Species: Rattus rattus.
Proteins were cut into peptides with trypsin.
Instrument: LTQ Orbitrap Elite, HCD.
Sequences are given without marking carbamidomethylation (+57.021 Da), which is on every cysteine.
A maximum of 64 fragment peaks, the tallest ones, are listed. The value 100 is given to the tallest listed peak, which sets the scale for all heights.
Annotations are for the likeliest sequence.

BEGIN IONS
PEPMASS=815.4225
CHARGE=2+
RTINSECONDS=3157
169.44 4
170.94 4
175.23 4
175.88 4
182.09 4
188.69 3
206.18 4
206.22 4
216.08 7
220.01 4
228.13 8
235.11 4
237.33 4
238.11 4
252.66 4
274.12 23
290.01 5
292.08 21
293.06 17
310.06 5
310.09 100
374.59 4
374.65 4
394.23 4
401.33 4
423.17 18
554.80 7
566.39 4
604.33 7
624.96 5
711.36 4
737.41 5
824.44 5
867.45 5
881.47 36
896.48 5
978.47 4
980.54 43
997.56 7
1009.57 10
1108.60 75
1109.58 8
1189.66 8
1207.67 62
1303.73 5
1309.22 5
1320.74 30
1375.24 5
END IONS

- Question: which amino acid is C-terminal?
  Methionine [M].

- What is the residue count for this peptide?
  It has 15 residues.

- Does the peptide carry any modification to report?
  No, none to report.

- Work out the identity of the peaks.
  310.09 = y2; 1108.60 = b11; 1207.67 = b12; 980.54 = b10; 881.47 = b9; 1320.74 = b13; 274.12 = IC internal; 292.08 = y2-H2O; 423.17 = y3; 228.13 = LN internal; 1189.66 = b12-H2O; 1303.73 = b13-NH3; 824.44 = b8

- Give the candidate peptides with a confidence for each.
  IPTPLNTSGVQVICM (high, 99%)

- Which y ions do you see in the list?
  y2 and y3.

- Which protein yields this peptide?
  AP-2 complex subunit mu (Ap2m1, P84092, Rattus norvegicus), residues 324 to 338.

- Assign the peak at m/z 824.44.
  That's b8 at m/z 824.44, in other words the first 8 residues (IPTPLNTS), charge 1+.

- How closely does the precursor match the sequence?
  The calculated m/z comes out at 815.4206, for an error of +2.4 ppm.